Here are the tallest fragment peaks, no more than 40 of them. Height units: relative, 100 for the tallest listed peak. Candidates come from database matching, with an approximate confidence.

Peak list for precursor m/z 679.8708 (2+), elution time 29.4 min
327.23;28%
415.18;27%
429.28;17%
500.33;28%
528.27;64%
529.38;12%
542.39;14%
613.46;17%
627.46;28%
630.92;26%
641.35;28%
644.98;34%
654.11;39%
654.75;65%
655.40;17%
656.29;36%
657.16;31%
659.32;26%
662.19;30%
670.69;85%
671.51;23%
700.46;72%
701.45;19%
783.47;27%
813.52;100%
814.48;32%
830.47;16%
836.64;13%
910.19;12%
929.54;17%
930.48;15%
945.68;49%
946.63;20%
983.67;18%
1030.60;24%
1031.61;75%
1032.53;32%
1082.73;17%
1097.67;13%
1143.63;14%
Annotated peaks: 429.28 y4, 542.39 y5 +I, 613.46 y6 +A, 700.46 y7 +S, 813.52 y8 +L, 983.67 y10 +GI, 1082.73 y11 +V, 659.32 b6, 415.18 b4-H2O, 528.27 b5-H2O, 641.35 b6-H2O, 1097.67 b11-H2O, 670.69 parent-H2O(2+), 529.38 b5-H2O 13C, 701.45 y7 13C, 814.48 y8 13C
Interpretation: EM[Oxidation]VGILSAINAPK - confident
Elemental formula: C59H103N15O19S; Monoisotopic mass: 1357.7275 Da; Mass error: -0.4 ppm; Taxon: Eubacterium limosum; Order not shown by the fragments: E1-M2, G4-I5, N10-K13

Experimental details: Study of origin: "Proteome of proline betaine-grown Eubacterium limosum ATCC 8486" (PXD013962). Biological source: Eubacterium limosum. Digestion enzyme: trypsin. Note that the instrument was Orbitrap Fusion. Fragment tolerance: 0.5 m/z.